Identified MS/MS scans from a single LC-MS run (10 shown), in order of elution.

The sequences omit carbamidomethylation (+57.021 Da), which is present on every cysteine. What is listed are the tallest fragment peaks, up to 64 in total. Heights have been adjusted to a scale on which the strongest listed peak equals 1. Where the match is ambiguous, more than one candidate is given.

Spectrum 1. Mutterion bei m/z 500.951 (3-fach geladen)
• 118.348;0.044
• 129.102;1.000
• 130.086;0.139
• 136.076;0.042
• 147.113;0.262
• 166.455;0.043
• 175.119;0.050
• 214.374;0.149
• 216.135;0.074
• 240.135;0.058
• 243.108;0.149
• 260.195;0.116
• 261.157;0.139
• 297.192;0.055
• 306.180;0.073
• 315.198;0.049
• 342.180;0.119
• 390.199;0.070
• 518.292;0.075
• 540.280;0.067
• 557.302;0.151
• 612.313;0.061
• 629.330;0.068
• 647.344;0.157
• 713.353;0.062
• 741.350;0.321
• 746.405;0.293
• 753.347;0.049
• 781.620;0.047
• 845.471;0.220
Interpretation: SKVNQVVVEKENK, confident, 99%
Fragment annotation: 129.102 y1-H2O, 130.086 y1-NH3, 147.113 y1, 216.135 b2, 243.108 internal NQ, 261.157 y2, 297.192 b3-H2O, 315.198 b3, 390.199 y3, 518.292 y4, 540.280 b5-NH3, 557.302 b5, 629.330 y5-H2O, 647.344 y5, 746.405 y6, 845.471 y7

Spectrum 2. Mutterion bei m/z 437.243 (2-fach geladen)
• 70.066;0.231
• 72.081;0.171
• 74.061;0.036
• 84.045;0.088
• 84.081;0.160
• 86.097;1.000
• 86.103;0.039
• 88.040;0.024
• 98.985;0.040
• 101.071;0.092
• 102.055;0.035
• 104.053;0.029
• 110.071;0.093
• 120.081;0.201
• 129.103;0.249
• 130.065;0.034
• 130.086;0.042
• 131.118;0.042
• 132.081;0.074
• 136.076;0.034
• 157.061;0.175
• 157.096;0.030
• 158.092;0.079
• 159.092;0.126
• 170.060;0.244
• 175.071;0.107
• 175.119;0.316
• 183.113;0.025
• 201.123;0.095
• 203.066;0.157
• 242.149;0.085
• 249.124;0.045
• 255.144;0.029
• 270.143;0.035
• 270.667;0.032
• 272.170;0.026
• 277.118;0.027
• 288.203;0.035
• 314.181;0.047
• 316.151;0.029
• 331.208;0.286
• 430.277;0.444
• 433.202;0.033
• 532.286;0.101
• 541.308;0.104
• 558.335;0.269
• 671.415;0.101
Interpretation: SDLQVGVR, confident, 99%
Fragment annotation: 72.081 V immonium, 84.045 Q-NH3 immonium, 86.097 L/I immonium, 88.040 D immonium, 101.071 Q immonium, 129.103 internal VG-CO, 157.096 internal VG, 158.092 y1-NH3, 175.071 a2, 175.119 y1, 203.066 b2, 242.149 internal LQ, 314.181 y3-NH3, 316.151 b3, 331.208 y3, 430.277 y4, 541.308 y5-NH3, 558.335 y5, 671.415 y6

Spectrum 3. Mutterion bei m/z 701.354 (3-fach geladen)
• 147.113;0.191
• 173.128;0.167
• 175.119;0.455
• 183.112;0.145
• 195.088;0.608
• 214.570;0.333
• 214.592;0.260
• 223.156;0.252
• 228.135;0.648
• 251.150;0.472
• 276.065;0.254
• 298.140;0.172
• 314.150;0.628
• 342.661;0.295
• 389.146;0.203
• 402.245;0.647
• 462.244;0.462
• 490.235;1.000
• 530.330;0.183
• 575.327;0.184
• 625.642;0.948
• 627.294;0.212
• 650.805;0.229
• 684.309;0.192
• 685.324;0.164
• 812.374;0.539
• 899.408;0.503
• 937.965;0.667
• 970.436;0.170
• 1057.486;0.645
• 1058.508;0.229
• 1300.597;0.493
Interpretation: INPGLGHIGSVSASGAGHGGSGGR, fairly confident, 90%
Fragment annotation: 175.119 y1, 195.088 internal GH, 223.156 internal HI-CO, 228.135 b2, 251.150 internal HI, 314.150 y7 2+, 342.661 y8 2+, 462.244 internal PGLGH, 490.235 y6, 575.327 internal PGLGHI, 625.642 y22 3+, 627.294 y7, 650.805 y16 2+, 684.309 y8, 812.374 y10, 899.408 y11, 937.965 y22 2+, 970.436 y12, 1057.486 y13, 1300.597 y16

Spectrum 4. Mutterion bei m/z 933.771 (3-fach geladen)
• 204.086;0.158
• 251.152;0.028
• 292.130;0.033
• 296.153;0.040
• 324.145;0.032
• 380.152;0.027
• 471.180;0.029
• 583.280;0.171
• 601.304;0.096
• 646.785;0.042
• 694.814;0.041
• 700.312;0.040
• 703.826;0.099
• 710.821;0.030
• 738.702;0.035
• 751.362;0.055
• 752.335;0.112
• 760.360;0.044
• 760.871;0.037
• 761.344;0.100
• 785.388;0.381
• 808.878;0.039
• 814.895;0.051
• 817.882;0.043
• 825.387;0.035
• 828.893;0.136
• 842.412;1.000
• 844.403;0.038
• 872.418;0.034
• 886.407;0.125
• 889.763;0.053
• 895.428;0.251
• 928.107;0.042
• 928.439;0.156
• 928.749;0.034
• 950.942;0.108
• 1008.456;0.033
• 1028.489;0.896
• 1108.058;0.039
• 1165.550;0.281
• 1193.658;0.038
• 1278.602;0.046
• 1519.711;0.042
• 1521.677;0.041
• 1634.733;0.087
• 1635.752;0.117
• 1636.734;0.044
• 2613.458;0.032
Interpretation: DPSGNDHGRNEIGATLHWGPSPSQNR, fairly confident, 90%
Fragment annotation: 251.152 internal LH, 324.145 internal HW, 471.180 b5, 583.280 y10 2+, 601.304 y5, 646.785 b12 2+, 710.821 b14 2+, 752.335 b15-H2O 2+, 761.344 b15 2+, 785.388 y7, 808.878 b16-H2O 2+, 817.882 b16 2+, 825.387 y8-NH3, 842.412 y8, 886.407 b17 2+, 895.428 y25 3+, 928.107 precursor-NH3 3+, 1028.489 y9, 1165.550 y10, 1521.677 b15, 1634.733 b16

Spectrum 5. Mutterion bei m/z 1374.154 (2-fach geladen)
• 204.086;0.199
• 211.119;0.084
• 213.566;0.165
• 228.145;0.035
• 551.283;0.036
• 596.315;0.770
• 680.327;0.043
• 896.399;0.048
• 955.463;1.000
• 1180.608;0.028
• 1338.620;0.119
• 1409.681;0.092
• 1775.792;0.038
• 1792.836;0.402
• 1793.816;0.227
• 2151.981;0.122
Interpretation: ARPVGDPFDPKNDSGAQVSEEQFEK, fairly confident, 90%
Fragment annotation: 211.119 b2-NH3, 228.145 b2, 551.283 y4, 596.315 b6, 680.327 y5, 896.399 y7, 955.463 b9, 1180.608 b11, 1338.620 y12, 1409.681 b13, 1792.836 y16, 2151.981 y19

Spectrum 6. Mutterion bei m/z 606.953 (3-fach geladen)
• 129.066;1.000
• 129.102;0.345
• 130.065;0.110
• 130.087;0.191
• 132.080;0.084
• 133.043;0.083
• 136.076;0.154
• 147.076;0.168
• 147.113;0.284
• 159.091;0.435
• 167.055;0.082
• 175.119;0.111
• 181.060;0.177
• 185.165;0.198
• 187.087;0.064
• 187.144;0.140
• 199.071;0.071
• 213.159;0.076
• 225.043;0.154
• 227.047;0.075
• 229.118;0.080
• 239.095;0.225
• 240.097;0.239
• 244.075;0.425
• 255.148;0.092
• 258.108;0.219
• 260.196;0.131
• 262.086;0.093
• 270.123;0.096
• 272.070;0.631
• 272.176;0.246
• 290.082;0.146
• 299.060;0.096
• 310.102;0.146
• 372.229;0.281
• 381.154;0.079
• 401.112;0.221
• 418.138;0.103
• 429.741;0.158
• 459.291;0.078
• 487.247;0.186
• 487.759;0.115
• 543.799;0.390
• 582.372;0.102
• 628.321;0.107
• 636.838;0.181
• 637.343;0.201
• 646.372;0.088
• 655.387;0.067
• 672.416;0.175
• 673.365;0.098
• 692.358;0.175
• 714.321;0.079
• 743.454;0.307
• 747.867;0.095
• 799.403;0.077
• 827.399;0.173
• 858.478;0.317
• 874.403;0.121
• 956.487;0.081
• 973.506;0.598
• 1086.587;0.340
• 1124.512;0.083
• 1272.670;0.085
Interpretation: ECEQWLDDAGRAQLK, confident, 99%
Fragment annotation: 129.066 internal AG, 129.102 y1-H2O, 130.087 y1-NH3, 133.043 C(cam) immonium, 147.113 y1, 159.091 W immonium, 229.118 internal LD, 240.097 internal EQ-H2O, 258.108 internal EQ, 260.196 y2, 262.086 a2, 272.070 b2-H2O, 290.082 b2, 372.229 y7 2+, 401.112 b3-H2O, 418.138 internal CEQ, 429.741 y8 2+, 459.291 y4, 543.799 y10 2+, 628.321 y11-NH3 2+, 636.838 y11 2+, 637.343 y11 2+ iso1, 655.387 y6-NH3, 672.416 y6, 692.358 y12-NH3 2+, 743.454 y7, 858.478 y8, 956.487 y9-NH3, 973.506 y9, 1086.587 y10, 1272.670 y11

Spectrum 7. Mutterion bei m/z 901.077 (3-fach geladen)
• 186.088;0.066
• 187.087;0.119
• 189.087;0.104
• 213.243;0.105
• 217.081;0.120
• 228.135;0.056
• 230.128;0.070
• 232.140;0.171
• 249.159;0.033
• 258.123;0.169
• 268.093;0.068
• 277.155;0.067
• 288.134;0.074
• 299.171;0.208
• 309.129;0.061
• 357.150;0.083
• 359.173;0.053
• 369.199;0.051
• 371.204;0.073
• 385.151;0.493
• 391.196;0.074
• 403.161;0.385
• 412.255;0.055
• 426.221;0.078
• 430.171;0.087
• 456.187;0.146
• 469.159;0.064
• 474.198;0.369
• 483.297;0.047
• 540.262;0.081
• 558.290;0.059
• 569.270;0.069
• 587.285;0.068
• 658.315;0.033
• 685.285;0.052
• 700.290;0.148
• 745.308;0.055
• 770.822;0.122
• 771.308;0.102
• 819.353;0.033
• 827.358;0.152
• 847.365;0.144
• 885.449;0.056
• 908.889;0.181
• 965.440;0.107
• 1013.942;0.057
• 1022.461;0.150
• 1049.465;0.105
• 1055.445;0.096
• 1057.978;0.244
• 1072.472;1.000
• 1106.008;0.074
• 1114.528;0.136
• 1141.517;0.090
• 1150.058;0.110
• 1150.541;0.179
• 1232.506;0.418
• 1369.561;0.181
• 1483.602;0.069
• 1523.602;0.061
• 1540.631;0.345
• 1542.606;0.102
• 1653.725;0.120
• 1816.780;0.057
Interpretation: DTWALANLYIGNHCPQFCNGHGR, confident, 99%
Fragment annotation: 186.088 internal AN, 189.087 a2, 217.081 b2, 228.135 internal NL, 230.128 internal WA-CO, 232.140 y2, 249.159 internal LY-CO, 258.123 internal WA, 277.155 internal LY, 288.134 internal TW, 299.171 internal LAN, 309.129 internal GNH, 359.173 internal TWA, 369.199 y3, 385.151 b3-H2O, 391.196 internal NLY, 403.161 b3, 412.255 internal LANL, 426.221 y4, 456.187 b4-H2O, 469.159 internal GNHC, 474.198 b4, 540.262 y5, 569.270 b5-H2O, 587.285 b5, 658.315 b6, 685.285 y11 2+, 700.290 y6, 770.822 y13 2+, 827.358 y14 2+, 847.365 y7, 885.449 b8, 908.889 y15 2+, 965.440 y16 2+, 1013.942 y17-NH3 2+, 1022.461 y17 2+, 1049.465 y18-NH3 2+, 1055.445 y9-NH3, 1057.978 y18 2+, 1072.472 y9, 1106.008 y19-NH3 2+, 1114.528 y19 2+, 1141.517 y20-NH3 2+, 1232.506 y10, 1369.561 y11, 1483.602 y12, 1523.602 y13-NH3, 1540.631 y13, 1653.725 y14, 1816.780 y15

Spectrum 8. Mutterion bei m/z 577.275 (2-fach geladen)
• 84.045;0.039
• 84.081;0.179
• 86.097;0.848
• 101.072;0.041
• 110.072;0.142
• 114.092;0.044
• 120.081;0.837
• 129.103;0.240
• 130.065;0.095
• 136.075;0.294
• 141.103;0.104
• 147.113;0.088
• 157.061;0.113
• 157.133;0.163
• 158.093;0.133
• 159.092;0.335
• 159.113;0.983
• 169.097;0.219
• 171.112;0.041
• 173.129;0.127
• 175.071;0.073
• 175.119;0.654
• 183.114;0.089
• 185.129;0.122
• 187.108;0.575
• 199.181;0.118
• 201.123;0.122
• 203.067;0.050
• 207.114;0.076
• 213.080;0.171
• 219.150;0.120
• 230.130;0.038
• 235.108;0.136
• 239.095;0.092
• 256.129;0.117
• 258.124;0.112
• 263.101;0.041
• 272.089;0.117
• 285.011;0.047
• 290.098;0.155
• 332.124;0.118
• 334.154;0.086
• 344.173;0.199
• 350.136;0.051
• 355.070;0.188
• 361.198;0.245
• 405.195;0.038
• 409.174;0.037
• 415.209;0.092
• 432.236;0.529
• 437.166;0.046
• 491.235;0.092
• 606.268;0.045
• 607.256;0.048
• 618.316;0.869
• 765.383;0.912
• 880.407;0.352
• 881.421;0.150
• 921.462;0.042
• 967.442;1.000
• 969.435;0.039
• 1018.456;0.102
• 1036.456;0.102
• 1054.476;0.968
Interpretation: VSSDFWAWR, confident, 99%
Fragment annotation: 120.081 F immonium, 157.061 internal SS-H2O, 158.093 y1-NH3, 159.092 W immonium, 159.113 a2, 169.097 b2-H2O, 175.071 internal SS, 175.119 y1, 187.108 b2, 203.067 internal SD, 230.130 internal WA-CO, 235.108 internal DF-CO, 256.129 b3-H2O, 258.124 internal WA, 263.101 internal DF, 272.089 internal SSD-H2O, 290.098 internal SSD, 332.124 internal SDF-H2O, 334.154 internal FW, 344.173 y2-NH3, 350.136 internal SDF, 361.198 y2, 405.195 internal FWA, 415.209 y3-NH3, 432.236 y3, 437.166 internal SSDF, 618.316 y4, 765.383 y5, 880.407 y6, 967.442 y7, 1036.456 y8-H2O, 1054.476 y8

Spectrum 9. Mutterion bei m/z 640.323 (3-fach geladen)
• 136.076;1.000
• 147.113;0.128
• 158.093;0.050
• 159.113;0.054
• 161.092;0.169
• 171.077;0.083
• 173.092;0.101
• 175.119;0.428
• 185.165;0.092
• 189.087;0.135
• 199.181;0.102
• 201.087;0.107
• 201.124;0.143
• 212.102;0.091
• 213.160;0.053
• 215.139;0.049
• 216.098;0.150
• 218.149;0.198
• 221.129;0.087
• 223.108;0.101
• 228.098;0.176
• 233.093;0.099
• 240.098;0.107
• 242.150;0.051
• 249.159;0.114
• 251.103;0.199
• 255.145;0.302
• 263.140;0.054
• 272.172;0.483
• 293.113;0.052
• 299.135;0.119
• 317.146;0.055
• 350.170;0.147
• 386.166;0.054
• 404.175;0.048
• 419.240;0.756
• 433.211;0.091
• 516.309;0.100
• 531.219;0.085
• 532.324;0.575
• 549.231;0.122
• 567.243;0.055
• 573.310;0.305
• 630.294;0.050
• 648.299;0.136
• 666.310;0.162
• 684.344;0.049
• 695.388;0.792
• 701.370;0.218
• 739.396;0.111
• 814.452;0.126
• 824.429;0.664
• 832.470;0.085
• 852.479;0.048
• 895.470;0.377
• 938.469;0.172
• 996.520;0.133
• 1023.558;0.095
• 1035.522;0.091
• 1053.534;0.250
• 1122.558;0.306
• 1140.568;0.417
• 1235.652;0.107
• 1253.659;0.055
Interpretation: TSQSYVISGTAEYLFPR, confident, 99%
Fragment annotation: 136.076 Y immonium, 158.093 y1-NH3, 161.092 a2, 171.077 b2-H2O, 173.092 internal TA, 175.119 y1, 185.165 internal VI-CO, 189.087 b2, 201.087 internal AE, 201.124 internal IS, 213.160 internal VI, 216.098 internal SQ, 223.108 internal SY-CO, 233.093 internal SY-H2O, 251.103 internal SY, 255.145 y2-NH3, 263.140 internal YV, 272.172 y2, 293.113 internal EY, 299.135 b3-H2O, 317.146 b3, 350.170 internal SYV, 386.166 b4-H2O, 404.175 b4, 419.240 y3, 532.324 y4, 549.231 b5-H2O, 567.243 b5, 648.299 b6-H2O, 666.310 b6, 695.388 y5, 824.429 y6, 895.470 y7, 996.520 y8, 1035.522 y9-H2O, 1053.534 y9, 1122.558 y10-H2O, 1140.568 y10, 1235.652 y11-H2O, 1253.659 y11

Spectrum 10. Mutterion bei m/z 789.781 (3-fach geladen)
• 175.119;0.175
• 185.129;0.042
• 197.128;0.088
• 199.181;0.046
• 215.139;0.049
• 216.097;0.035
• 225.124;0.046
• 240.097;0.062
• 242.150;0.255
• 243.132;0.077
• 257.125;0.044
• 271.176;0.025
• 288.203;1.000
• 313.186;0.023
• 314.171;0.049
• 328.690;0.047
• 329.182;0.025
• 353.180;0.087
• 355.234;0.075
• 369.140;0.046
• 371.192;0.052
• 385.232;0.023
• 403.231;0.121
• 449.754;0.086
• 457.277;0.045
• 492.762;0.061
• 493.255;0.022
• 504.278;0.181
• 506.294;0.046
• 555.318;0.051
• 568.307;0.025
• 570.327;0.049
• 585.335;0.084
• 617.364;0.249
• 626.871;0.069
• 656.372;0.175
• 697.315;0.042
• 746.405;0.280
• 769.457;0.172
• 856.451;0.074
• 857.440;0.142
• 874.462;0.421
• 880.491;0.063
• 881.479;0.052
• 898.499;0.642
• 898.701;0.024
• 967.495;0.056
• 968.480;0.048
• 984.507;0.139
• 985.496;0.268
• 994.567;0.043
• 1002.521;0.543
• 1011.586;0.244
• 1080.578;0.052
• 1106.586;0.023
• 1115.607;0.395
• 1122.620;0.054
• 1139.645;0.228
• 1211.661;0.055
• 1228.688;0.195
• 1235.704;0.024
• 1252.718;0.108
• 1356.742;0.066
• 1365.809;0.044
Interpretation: KSQLQALEIQLLQQELTDLR, confident, 99%
Fragment annotation: 175.119 y1, 185.129 internal AL, 197.128 internal LT-H2O, 215.139 internal LT, 216.097 internal SQ, 225.124 internal LE-H2O, 242.150 internal QL, 243.132 internal LE, 257.125 internal QQ, 271.176 y2-NH3, 288.203 y2, 313.186 internal LQA, 314.171 internal ALE, 328.690 b6 2+, 329.182 internal SQL, 353.180 internal EIQ-H2O, 355.234 internal IQL, 371.192 internal EIQ, 385.232 b7 2+, 403.231 y3, 449.754 b8 2+, 457.277 b4, 492.762 y8-H2O 2+, 493.255 y8-NH3 2+, 504.278 y4, 506.294 b9 2+, 568.307 b5-NH3, 570.327 b10 2+, 585.335 b5, 617.364 y5, 626.871 b11 2+, 656.372 b6, 746.405 y6, 769.457 b7, 856.451 y7-H2O, 857.440 y7-NH3, 874.462 y7, 880.491 b8-H2O, 881.479 b8-NH3, 898.499 b8, 984.507 y8-H2O, 985.496 y8-NH3, 1002.521 y8, 1011.586 b9, 1115.607 y9, 1122.620 b10-NH3, 1139.645 b10, 1211.661 y10-NH3, 1228.688 y10, 1235.704 b11-NH3, 1252.718 b11, 1356.742 y11, 1365.809 b12

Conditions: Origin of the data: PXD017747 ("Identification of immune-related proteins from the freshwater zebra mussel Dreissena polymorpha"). The sample was taken from Dreissena polymorpha. The peptides come from proteins digested with trypsin. MS used: Q Exactive HF.